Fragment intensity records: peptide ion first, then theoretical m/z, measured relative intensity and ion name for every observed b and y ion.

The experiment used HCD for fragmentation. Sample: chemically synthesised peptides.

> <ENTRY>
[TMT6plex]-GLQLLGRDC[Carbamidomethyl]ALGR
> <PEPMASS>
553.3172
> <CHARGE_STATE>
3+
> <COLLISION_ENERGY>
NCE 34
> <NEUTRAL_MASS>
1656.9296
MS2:
- 175.119 = 66 y1
- 232.140 = 14 y2
- 287.192 = 7 b1
- 345.224 = 10 y3
- 400.276 = 24 b2
- 416.262 = 19 y4
- 452.725 = 5 y8++
- 484.316 = 19 b7++
- 509.267 = 10 y9++
- 528.334 = 100 b3
- 541.830 = 90 b8++
- 576.292 = 66 y5
- 621.845 = 36 b9++
- 629.838 = 11 y11++
- 641.418 = 82 b4
- 657.364 = 67 b10++
- 691.319 = 38 y6
- 713.906 = 47 b11++
- 742.416 = 70 b12++
- 754.502 = 18 b5
- 811.524 = 7 b6

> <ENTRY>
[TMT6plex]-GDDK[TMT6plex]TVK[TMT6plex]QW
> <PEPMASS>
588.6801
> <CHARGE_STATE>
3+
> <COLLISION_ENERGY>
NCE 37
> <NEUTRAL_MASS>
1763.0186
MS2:
- 287.192 = 6 b1
- 333.156 = 3 y2
- 402.219 = 49 b2
- 437.755 = 11 b4++
- 488.279 = 17 b5++
- 517.246 = 100 b3
- 537.813 = 23 b6++
- 624.397 = 91 y6++
- 681.911 = 43 y7++
- 690.414 = 37 y3
- 716.442 = 6 b7++
- 739.424 = 9 y8++
- 789.482 = 17 y4
- 874.503 = 3 b4
- 890.530 = 14 y5
- 975.551 = 6 b5
- 1074.620 = 6 b6

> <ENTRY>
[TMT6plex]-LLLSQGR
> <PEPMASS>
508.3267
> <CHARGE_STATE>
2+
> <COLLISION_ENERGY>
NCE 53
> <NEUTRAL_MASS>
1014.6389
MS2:
- 175.119 = 40 y1
- 232.140 = 13 y2
- 343.254 = 100 b1
- 360.199 = 4 y3
- 447.231 = 10 y4
- 456.338 = 81 b2
- 560.315 = 6 y5
- 569.422 = 17 b3
- 656.454 = 4 b4
- 673.399 = 6 y6

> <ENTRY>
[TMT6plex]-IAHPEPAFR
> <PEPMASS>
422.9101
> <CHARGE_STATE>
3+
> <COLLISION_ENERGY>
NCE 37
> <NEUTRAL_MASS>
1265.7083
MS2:
- 175.119 = 21 y1
- 245.642 = 9 y4++
- 276.179 = 10 b3++
- 322.187 = 6 y2
- 324.705 = 1 b4++
- 343.254 = 47 b1
- 358.690 = 1 y6++
- 389.226 = 4 b5++
- 393.224 = 10 y3
- 414.291 = 96 b2
- 490.277 = 100 y4
- 551.350 = 38 b3
- 619.320 = 9 y5
- 716.373 = 12 y6

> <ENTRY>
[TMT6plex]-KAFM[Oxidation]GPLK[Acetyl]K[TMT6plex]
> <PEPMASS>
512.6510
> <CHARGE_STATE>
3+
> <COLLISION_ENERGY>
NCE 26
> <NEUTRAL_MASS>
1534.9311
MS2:
- 273.694 = 6 y2++
- 362.207 = 18 b4++
- 376.276 = 91 y1
- 378.763 = 100 y4++
- 390.717 = 11 b5++
- 407.273 = 56 y5++
- 429.302 = 24 b2
- 439.244 = 12 b6++
- 480.791 = 24 y6++
- 495.786 = 11 b7++
- 546.381 = 59 y2
- 554.325 = 8 y7++
- 576.371 = 48 b3
- 580.839 = 20 b8++
- 659.465 = 10 y3
- 723.406 = 25 b4
- 756.518 = 20 y4
- 780.428 = 24 b5
- 813.540 = 33 y5

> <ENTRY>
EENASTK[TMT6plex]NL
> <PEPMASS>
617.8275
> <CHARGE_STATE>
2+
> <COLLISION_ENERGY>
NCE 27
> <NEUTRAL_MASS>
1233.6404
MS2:
- 246.145 = 24 y2
- 259.092 = 26 b2
- 373.135 = 21 b3
- 444.173 = 19 b4
- 488.785 = 13 y7++
- 495.259 = 9 b7++
- 531.205 = 9 b5
- 603.403 = 38 y3
- 704.450 = 50 y4
- 791.482 = 100 y5
- 862.520 = 26 y6
- 976.562 = 18 y7

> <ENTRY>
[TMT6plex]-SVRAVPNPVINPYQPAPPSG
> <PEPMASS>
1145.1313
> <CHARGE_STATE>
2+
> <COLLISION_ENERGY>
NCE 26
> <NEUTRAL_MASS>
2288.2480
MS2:
- 260.124 = 5 y3
- 357.177 = 100 y4
- 428.214 = 1 y5
- 525.267 = 27 y6
- 631.893 = 2 b10++
- 653.325 = 5 y7
- 688.914 = 4 b11++
- 742.477 = 8 b5
- 818.972 = 4 b13++
- 883.002 = 35 b14++
- 913.441 = 9 y9
- 931.528 = 2 b15++
- 953.573 = 6 b7
- 967.047 = 46 b16++
- 1015.573 = 2 b17++
- 1027.484 = 6 y10
- 1107.615 = 4 b19++
- 1149.694 = 4 b9
- 1262.778 = 11 b10
- 1336.690 = 1 y13
- 1376.821 = 12 b11
- 1547.785 = 1 y15
- 1636.937 = 3 b13
- 1764.996 = 9 b14
- 1933.086 = 7 b16

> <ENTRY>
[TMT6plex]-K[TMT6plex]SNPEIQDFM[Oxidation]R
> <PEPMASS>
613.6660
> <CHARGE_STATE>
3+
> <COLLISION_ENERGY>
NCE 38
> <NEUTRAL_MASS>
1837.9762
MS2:
- 175.119 = 35 y1
- 294.218 = 10 b1++
- 337.734 = 15 b2++
- 394.755 = 70 b3++
- 443.282 = 8 b4++
- 469.223 = 11 y3
- 507.803 = 100 b5++
- 564.345 = 31 b6++
- 583.269 = 3 y9++
- 584.250 = 2 y4
- 587.428 = 6 b1
- 628.374 = 16 b7++
- 674.460 = 3 b2
- 685.888 = 76 b8++
- 712.308 = 2 y5
- 759.422 = 4 b9++
- 788.503 = 13 b3
- 825.392 = 3 y6
- 832.940 = 1 b10++
- 1014.598 = 5 b5
- 1051.488 = 2 y8
- 1127.682 = 2 b6

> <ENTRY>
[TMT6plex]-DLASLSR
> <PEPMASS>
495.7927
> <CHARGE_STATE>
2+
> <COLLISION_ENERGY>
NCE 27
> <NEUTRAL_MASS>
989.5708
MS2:
- 175.119 = 100 y1
- 262.151 = 8 y2
- 345.197 = 71 b1
- 458.281 = 18 b2
- 462.267 = 14 y4
- 529.318 = 26 b3
- 533.304 = 20 y5
- 616.350 = 56 b4
- 646.388 = 64 y6
- 729.434 = 69 b5
- 816.466 = 72 b6

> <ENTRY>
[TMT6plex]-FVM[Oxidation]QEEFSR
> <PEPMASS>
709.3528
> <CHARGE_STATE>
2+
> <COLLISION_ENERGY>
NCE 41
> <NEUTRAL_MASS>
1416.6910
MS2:
- 175.119 = 79 y1
- 262.151 = 15 y2
- 377.239 = 100 b1
- 409.219 = 50 y3
- 476.307 = 64 b2
- 521.237 = 4 y8++
- 538.262 = 36 y4
- 623.342 = 10 b3
- 667.305 = 11 y5
- 751.401 = 4 b4
- 795.363 = 18 y6
- 880.444 = 4 b5
- 1009.486 = 2 b6